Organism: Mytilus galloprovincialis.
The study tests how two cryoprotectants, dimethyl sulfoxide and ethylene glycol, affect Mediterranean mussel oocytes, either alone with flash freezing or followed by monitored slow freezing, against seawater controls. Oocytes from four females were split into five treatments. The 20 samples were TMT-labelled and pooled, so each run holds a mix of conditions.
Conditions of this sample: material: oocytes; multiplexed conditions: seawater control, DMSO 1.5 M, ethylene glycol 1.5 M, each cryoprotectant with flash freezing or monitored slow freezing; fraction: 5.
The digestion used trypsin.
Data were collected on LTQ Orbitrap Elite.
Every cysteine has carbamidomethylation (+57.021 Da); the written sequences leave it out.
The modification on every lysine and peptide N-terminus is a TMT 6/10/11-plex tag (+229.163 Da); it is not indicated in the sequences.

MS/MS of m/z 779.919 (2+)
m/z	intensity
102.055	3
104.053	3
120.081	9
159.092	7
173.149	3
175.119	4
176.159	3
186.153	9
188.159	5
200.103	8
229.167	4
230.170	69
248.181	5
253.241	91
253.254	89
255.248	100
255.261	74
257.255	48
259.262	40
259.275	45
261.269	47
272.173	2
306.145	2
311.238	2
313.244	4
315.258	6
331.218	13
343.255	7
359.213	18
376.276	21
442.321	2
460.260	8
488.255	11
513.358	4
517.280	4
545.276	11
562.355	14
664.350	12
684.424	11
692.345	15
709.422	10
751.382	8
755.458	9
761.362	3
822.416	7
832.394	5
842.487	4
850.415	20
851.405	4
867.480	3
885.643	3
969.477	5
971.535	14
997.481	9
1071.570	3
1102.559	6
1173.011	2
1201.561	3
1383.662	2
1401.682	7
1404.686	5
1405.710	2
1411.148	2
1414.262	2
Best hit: EEGFSAFWK
Probability: 0.99
Also possible: nothing close
Elemental formula: C69[13C]8H109N13[15N]2O19
Monoisotopic mass: 1557.8233 Da
Bonds covered: 7 of 8
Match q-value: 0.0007
Protein match: dolichyl-diphosphooligosaccharide--protein glycotransferase (MGAL_10B040928, A0A8B6GD52)
Protein positions: 1068-1076
Taxon: Mytilus galloprovincialis
Observed mass: 1557.823 Da
What each peak is: 376.276: y1, 562.355: y2, 709.422: y3, 359.213: b1, 488.255: b2, 545.276: b3, 692.345: b4, 850.415: b6, 997.481: b7, 761.362: b5-H2O, 331.218: a1, 460.260: a2, 517.280: a3, 664.350: a4, 822.416: a6, 102.055: imm E, 120.081: imm F, 159.092: imm W, 230.170: intact tag